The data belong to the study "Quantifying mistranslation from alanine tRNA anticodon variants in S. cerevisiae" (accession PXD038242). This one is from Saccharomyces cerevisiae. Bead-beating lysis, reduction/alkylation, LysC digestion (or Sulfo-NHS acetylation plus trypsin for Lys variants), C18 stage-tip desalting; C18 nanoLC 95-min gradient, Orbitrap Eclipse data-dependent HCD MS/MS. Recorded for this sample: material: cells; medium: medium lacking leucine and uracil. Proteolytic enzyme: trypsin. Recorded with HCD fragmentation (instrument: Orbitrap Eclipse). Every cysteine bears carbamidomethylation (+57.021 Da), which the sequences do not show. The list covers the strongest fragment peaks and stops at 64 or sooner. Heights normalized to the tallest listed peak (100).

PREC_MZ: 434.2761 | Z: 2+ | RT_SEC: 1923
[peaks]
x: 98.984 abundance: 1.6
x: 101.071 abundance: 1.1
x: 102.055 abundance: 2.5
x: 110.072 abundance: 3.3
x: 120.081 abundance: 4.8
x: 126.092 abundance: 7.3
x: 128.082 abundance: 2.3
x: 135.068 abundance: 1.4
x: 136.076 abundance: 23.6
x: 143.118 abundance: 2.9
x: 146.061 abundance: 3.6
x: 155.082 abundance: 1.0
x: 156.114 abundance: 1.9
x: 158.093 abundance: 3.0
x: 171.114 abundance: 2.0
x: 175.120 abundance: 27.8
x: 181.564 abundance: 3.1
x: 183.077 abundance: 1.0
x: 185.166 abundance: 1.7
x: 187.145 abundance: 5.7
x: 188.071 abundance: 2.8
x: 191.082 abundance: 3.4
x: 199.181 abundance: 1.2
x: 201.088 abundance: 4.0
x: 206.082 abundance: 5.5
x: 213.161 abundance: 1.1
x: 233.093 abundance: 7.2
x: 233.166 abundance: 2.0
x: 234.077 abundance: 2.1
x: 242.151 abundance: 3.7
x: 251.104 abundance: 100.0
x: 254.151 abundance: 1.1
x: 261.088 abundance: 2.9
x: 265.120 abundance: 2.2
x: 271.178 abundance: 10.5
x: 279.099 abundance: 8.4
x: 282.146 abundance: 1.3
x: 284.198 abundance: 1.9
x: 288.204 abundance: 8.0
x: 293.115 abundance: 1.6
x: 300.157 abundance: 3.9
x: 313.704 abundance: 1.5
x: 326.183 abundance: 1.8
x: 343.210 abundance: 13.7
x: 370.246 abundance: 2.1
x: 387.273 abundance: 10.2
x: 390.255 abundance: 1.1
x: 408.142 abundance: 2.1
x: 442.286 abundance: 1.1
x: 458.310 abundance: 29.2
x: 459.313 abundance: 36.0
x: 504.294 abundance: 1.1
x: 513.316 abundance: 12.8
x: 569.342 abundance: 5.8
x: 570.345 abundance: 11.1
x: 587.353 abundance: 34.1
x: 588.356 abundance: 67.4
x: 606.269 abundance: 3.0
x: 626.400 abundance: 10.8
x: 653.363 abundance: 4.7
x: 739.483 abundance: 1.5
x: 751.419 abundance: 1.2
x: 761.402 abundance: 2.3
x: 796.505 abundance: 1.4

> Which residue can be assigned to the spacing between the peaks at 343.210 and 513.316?
gap=170.106; residue=lysine (K) with acetylation; residue mass=170.106

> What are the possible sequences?
AGLLK[+42.0106]PAR
How sure: 99%

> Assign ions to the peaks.
101.071: a_2, 126.092: K(ac)-NH3 immonium, 143.118: K(ac) immonium, 158.093: y_1-NH3, 175.120: y_1, 242.151: b_3, 313.704: y_5^2, 326.183: y_3-NH3, 343.210: y_3, 370.246: y_6^2, 513.316: y_4, 626.400: y_5, 739.483: y_6, 796.505: y_7